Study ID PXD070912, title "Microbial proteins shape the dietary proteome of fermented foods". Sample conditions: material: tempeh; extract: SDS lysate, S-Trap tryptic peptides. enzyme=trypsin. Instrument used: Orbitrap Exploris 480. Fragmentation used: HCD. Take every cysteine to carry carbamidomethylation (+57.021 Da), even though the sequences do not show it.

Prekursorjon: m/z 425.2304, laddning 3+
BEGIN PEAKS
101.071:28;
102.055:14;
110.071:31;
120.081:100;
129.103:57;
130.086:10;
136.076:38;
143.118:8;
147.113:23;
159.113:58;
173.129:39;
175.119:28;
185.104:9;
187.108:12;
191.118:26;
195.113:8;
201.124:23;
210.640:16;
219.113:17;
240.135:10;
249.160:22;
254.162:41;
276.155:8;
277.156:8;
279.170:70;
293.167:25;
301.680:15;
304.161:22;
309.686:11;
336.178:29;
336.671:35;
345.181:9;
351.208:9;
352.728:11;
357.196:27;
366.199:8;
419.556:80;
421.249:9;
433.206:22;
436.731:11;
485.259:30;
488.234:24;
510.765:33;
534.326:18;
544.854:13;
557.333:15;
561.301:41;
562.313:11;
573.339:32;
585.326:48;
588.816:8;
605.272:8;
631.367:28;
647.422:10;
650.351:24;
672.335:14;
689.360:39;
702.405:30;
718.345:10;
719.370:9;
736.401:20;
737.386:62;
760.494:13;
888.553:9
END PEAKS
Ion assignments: 175.119 is y(1) +R, 304.161 is y(2) +E, 433.206 is y(3) +E, 561.301 is y(4) +K, 689.360 is y(5) +Q, 345.181 is y(5)^2, 510.765 is y(8)^2 +PPH, 588.816 is y(9)^2 +R, 254.162 is b(2) +PR, 585.326 is b(5) +PPH, 293.167 is b(5)^2, 357.196 is b(6)^2 +Q, 421.249 is b(7)^2 +K, 672.335 is y(5)-NH3, 336.178 is y(5)-H2O^2, 336.671 is y(5)-NH3^2, 557.333 is a(5), 419.556 is precursor-NH3^3, 101.071 is immonium Q, 102.055 is immonium E, 110.071 is immonium H
Rank 1: PRPPHQKEER (confidence 99%)
Calculated monoisotopic mass: 1272.6687 Da; Precursor mass error: +0.5 ppm; Cleavages seen: 7 of 9; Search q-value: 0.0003; Observed mass: 1272.669 Da; Order not fixed by the main ion series: P3-H5